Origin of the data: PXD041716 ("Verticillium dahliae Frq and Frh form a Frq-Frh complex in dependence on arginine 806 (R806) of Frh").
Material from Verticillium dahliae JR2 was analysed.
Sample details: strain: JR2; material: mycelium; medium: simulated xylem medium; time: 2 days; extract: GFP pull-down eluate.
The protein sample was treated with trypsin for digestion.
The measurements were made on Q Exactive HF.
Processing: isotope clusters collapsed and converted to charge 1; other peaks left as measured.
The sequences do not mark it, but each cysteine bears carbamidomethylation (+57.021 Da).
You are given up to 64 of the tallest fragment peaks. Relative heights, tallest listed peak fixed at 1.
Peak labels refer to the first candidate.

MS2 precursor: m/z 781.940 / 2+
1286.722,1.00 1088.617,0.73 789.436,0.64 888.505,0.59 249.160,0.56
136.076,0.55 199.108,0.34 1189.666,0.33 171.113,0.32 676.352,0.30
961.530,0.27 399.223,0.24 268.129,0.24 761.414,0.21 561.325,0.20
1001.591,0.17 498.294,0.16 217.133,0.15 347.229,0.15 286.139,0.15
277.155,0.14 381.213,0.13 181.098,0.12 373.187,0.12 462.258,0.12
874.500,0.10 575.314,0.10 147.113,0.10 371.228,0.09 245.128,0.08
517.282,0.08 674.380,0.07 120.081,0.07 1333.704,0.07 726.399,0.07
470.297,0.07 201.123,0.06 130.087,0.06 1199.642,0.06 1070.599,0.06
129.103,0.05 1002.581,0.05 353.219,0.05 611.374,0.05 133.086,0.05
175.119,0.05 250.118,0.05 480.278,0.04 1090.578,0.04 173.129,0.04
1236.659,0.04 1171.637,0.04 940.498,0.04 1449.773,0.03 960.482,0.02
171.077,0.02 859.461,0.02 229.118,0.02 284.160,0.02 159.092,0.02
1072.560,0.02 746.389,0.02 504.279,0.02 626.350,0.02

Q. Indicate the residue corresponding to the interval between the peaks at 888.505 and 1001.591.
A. Observed 113.086, residue mass 113.084, matched to leucine or isoleucine (L/I).

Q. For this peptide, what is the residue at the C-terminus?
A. Lysine [K].

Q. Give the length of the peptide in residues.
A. Its length is 14 residues.

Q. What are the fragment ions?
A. y1 +K at 147.113, y3 +SL at 347.229, y4 +D at 462.258, y5 +V at 561.325, y6 +D at 676.352, y7 +L at 789.436, y8 +V at 888.505, y9 +L at 1001.591, y10 +S at 1088.617, y11 +T at 1189.666, y12 +P at 1286.722, y13 +Y at 1449.773, b2 +LY at 277.155, y1-H2O at 129.103, y1-NH3 at 130.087, a2 at 249.160, internal PT-CO at 171.113, internal SL-CO at 173.129, internal PT-H2O at 181.098, internal PT at 199.108, internal SL at 201.123, internal LD at 229.118, internal PTS-H2O at 268.129, internal PTS at 286.139, internal PTSL at 399.223, internal PTSLV at 498.294, internal PTSLVL at 611.374, immonium Y at 136.076

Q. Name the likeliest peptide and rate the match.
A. LYPTSLVLDVDSLK [0.99]

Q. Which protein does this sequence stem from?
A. D-isomer specific 2-hydroxyacid dehydrogenase NAD-binding domain-containing protein (BJF96_g5813, A0A2J8D4G8), residues 4 to 17.

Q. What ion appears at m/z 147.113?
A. m/z 147.113 is y1: the last residue (K), charge 1+.

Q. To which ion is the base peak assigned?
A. Peak at m/z 1286.722, assigned y12: the last 12 residues (PTSLVLDVDSLK), charge 1+.